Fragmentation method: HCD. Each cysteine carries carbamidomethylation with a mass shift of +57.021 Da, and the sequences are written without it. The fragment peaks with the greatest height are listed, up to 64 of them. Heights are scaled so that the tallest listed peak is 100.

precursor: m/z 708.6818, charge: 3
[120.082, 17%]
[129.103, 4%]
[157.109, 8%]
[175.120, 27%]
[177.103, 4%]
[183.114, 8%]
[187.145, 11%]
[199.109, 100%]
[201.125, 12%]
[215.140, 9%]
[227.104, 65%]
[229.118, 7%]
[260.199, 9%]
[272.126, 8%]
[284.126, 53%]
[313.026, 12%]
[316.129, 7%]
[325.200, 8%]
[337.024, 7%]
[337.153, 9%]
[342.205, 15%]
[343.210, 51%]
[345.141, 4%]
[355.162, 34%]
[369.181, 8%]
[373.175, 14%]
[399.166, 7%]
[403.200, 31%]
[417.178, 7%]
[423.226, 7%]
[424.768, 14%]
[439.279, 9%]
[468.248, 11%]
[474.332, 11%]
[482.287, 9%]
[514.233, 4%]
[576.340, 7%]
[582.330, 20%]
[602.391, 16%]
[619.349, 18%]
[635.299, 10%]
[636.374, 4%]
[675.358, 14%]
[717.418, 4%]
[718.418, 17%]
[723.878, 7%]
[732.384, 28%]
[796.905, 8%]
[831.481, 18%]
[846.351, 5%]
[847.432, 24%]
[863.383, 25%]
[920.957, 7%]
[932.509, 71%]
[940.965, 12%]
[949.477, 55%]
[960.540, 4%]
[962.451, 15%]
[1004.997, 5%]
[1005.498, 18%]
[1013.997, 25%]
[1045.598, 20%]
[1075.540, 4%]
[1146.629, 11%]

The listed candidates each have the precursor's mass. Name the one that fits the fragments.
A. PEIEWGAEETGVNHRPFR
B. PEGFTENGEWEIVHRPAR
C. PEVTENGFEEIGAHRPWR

B = PEGFTENGEWEIVHRPAR.

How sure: 99%
Matched peaks: 120.082 = F immonium, 157.109 = y1-H2O, 175.120 = y1, 199.109 = a2, 227.104 = b2, 284.126 = b3, 316.129 = internal EW, 325.200 = y3-H2O, 342.205 = internal EIV, 343.210 = y3, 345.141 = internal TEN, 424.768 = y7(2+), 482.287 = y4-NH3, 514.233 = b5-H2O, 582.330 = y9(2+), 619.349 = y5-NH3, 636.374 = y5, 675.358 = y11(2+), 718.418 = y6-NH3, 732.384 = y12(2+), 796.905 = y13(2+), 847.432 = y14(2+), 920.957 = y15(2+), 940.965 = y16-NH3(2+), 949.477 = y16(2+), 960.540 = y8-NH3, 1004.997 = y17-H2O(2+), 1013.997 = y17(2+), 1146.629 = y9-NH3